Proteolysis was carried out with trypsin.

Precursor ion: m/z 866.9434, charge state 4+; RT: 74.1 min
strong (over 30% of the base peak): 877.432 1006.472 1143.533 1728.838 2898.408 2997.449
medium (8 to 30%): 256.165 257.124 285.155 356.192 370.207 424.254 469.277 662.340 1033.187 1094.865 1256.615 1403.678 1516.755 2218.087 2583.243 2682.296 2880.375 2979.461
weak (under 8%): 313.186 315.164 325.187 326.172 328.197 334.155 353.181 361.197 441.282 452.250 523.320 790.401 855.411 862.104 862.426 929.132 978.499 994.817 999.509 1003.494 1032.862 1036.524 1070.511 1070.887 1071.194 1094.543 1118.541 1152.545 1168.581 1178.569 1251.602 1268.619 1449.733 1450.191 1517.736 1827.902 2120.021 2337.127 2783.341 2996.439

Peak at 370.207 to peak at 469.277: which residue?
Gap: 99.070 | Match: valine (V) | Residue mass: 99.068

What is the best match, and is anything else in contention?
IAANVVNTVNNHFDKVPDLFLHESQPGFWR - near certain, 99%

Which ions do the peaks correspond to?
b3 at 256.165, AAN internal at 257.124, ANV internal at 285.155, NVV internal at 313.186, VNT internal at 315.164, PDL internal at 326.172, FW internal at 334.155, b4-NH3 at 353.181, AANV internal at 356.192, y2 at 361.197, b4 at 370.207, a5 at 441.282, b5-NH3 at 452.250, b5 at 469.277, y5 at 662.340, y6 at 790.401, p-H2O 4+ at 862.426, y7 at 877.432, y16 2+ at 978.499, y25 3+ at 999.509, y8 at 1006.472, y9 at 1143.533, y10 at 1256.615, y11 at 1403.678, y12 at 1516.755, y14 at 1728.838, y15 at 1827.902, y18 at 2218.087, y19-H2O at 2337.127, y21 at 2583.243, y22 at 2682.296, y23 at 2783.341, y24-NH3 at 2880.375, y25-NH3 at 2979.461, y25 at 2996.439

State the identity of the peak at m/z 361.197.
Peak at m/z 361.197, assigned y2: the last 2 residues (WR), charge 1+.